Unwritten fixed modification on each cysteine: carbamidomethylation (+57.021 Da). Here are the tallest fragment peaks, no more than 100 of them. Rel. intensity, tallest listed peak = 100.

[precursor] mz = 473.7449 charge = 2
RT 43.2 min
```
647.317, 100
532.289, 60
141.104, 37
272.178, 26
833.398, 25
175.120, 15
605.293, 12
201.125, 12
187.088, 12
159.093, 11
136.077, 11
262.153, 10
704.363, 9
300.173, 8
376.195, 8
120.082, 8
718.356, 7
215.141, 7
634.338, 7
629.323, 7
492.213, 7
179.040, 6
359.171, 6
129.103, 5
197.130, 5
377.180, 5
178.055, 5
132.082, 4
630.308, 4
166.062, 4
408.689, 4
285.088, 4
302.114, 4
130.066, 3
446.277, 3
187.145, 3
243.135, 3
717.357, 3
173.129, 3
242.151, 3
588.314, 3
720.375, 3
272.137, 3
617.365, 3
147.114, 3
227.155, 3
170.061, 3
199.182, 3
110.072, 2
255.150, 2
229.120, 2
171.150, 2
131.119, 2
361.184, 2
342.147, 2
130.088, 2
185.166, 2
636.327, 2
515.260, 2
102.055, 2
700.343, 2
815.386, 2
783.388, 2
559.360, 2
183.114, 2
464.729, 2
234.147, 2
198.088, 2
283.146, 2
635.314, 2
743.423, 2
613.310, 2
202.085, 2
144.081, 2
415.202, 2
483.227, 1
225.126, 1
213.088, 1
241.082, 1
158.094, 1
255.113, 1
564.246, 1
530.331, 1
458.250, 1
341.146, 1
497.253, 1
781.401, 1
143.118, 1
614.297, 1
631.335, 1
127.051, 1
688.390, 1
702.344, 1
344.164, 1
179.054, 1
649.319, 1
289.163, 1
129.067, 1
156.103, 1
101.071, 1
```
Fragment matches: {"y1 +R": 175.120, "y2 +N": 289.163, "y3 +S": 376.195, "y5 +GV": 532.289, "y6 +D": 647.317, "y7 +W": 833.398, "b2 +LW": 300.173, "b3 +D": 415.202, "y1-17": 158.094, "y2-17": 272.137, "y3-17": 359.171, "y5-17": 515.260, "y7-18": 815.386, "y7-17(2+)": 408.689, "a2": 272.178, "internal SN": 202.085, "internal WD": 302.114, "Imm-W": 159.093}
Possible sequences: {"LWDGVSNR": "99%"}
Elemental formula: C41H63N13O13
Monoisotopic mass: 945.4668 Da
Cleavages seen: 6 of 7
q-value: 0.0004
Species: Homo sapiens
Neutral mass: 945.475 Da

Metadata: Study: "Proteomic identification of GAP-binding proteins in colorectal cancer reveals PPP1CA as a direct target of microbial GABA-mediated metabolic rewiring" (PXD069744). In terms of species, the sample is from Homo sapiens. Experimental condition: strain: RKO; material: cell lysate; health: colorectal cancer; treatment: vehicle (DMSO). Peptides were produced with trypsin as the protease. Spectra from Orbitrap Fusion Lumos, fragmentation method HCD.